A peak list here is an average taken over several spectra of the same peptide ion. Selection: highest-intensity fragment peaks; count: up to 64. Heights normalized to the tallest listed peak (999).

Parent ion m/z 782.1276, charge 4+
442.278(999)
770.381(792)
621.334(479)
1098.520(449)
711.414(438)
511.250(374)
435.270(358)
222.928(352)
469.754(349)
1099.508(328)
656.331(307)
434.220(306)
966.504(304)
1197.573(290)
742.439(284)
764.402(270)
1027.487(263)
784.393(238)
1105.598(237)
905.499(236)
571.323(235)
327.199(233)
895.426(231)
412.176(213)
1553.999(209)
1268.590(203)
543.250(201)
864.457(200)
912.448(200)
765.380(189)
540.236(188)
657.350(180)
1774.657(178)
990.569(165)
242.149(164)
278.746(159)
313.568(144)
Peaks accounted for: [(435.270, "y(3) +FLR"), (621.334, "y(5) +AD"), (784.393, "y(6) +Y"), (912.448, "y(7) +Q"), (1027.487, "y(8) +D"), (1098.520, "y(9) +A"), (1197.573, "y(10) +V"), (1268.590, "y(11) +A"), (543.250, "b(4)"), (656.331, "b(5) +L"), (895.426, "y(7)-NH3"), (242.149, "int. AVA"), (1099.508, "y(9) M+1")]
Proposed sequence: EYHLLN[+0.9840]PVIVDC[+57.0215]TSSQAVADQYADFLR [low]; else EYHLLNPVIVDC[+57.0215]TSSQ[+0.9840]AVADQYADFLR [very low]
Same sequence; the site is what is uncertain.
From protein: Bifunctional aspartokinase/homoserine dehydrogenase 1 (thrA, P00561) | Residues: 543-569 | Organism: Escherichia coli

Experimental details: Sample from Escherichia coli. The fragmentation method was HCD.